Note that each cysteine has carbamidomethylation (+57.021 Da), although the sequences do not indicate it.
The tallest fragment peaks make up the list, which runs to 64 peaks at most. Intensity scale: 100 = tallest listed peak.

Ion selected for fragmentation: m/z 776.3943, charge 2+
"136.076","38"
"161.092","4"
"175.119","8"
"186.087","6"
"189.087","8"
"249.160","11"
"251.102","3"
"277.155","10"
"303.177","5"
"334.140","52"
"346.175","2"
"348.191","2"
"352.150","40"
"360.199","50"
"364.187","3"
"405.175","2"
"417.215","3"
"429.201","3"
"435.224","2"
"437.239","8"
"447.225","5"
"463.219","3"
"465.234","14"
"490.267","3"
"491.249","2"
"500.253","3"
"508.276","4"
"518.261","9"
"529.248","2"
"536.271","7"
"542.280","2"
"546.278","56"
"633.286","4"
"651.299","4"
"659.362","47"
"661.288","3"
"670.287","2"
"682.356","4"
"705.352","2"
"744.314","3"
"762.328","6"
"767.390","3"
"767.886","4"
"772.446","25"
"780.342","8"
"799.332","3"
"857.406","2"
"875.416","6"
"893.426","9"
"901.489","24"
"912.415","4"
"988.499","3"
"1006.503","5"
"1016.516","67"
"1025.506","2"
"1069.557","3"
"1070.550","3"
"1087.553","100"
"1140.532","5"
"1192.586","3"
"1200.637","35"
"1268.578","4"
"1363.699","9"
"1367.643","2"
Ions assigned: 175.119 y1 +R, 303.177 y2 +Q, 360.199 y3 +G, 546.278 y4 +W, 659.362 y5 +L, 772.446 y6 +I, 901.489 y7 +E, 1016.516 y8 +D, 1087.553 y9 +A, 1200.637 y10 +L, 1363.699 y11 +Y, 682.356 y11(2+), 189.087 b2 +TS, 352.150 b3 +Y, 465.234 b4 +L, 536.271 b5 +A, 651.299 b6 +D, 780.342 b7 +E, 893.426 b8 +I, 1006.503 b9 +L, 1192.586 b10 +W, 529.248 y4-17, 500.253 y8-17(2+), 334.140 b3-18, 447.225 b4-18, 518.261 b5-18, 633.286 b6-18, 762.328 b7-18, 875.416 b8-18, 988.499 b9-18, 161.092 a2, 437.239 a4, 508.276 a5, 767.390 parent-18(2+), 767.886 parent-17(2+), 186.087 int. GQ, 249.160 int. YL-28, 251.102 int. SY, 277.155 int. YL, 346.175 int. SYL-18, 348.191 int. YLA, 364.187 int. SYL, 435.224 int. SYLA, 463.219 int. YLAD, 136.076 Imm-Y
Sequence: TSYLADEILWGQR
Confidence in the match: 99%
Mods: none
Formula: C70H106N18O22
Monoisotopic mass: 1550.7729 Da
Backbone bonds with an ion: 11 of 12
Measured neutral mass: 1550.774 Da

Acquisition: Sample conditions: run type: standard. Fragmentation type: HCD. The sample consists of synthetic peptides.